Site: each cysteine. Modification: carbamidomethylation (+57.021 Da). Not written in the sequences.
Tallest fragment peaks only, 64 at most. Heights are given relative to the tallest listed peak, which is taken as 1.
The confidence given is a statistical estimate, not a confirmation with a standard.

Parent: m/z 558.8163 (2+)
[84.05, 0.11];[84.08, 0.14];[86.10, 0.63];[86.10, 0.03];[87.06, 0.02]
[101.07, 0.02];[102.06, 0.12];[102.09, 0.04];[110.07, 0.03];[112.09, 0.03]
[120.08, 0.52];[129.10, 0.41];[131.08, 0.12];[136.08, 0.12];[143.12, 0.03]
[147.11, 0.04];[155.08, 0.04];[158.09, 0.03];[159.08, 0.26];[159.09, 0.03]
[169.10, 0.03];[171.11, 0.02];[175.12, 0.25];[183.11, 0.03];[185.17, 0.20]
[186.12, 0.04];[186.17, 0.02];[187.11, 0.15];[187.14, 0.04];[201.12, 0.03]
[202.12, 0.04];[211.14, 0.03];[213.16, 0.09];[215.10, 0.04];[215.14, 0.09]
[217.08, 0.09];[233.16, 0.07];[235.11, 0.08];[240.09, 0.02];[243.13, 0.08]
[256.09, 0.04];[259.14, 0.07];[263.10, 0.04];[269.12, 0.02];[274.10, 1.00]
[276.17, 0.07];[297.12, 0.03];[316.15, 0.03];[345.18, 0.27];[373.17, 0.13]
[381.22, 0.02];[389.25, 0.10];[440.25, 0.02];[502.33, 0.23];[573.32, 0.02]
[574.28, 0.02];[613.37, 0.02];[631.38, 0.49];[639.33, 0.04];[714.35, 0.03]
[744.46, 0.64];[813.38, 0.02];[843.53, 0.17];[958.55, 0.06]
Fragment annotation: {"immonium E-H2O": 84.05, "immonium L/I": 86.10, "immonium E": 102.06, "immonium R-NH3": 112.09, "a2": 131.08, "y1-NH3": 158.09, "b2": 159.08, "y1": 175.12, "int. VI-CO": 185.17, "int. DV-CO": 187.11, "int. IT-CO": 187.14, "int. VI": 213.16, "int. DV": 215.10, "int. IT": 215.14, "int. IE": 243.13, "b3-H2O": 256.09, "y2-NH3": 259.14, "b3": 274.10, "y2": 276.17, "a4": 345.18, "b4": 373.17, "y3": 389.25, "y4": 502.33, "y5-H2O": 613.37, "y5": 631.38, "y6": 744.46, "y7": 843.53}
Matches:
1. TGDVIEIITR (prob. 0.99)
Mods: none
Formula: C48H85N13O17
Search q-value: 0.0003

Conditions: The sample under study is from Verticillium dahliae JR2. Conditions of this sample: strain: JR2; material: mycelium; medium: potato dextrose medium; time: 5 days growth; extract: GFP-Trap pull-down eluate. Digested with trypsin. The mass spectrometer used for acquisition was Q Exactive HF. The peak lists were processed by MaxQuant, which moves fragments of known charge to their 1+ m/z.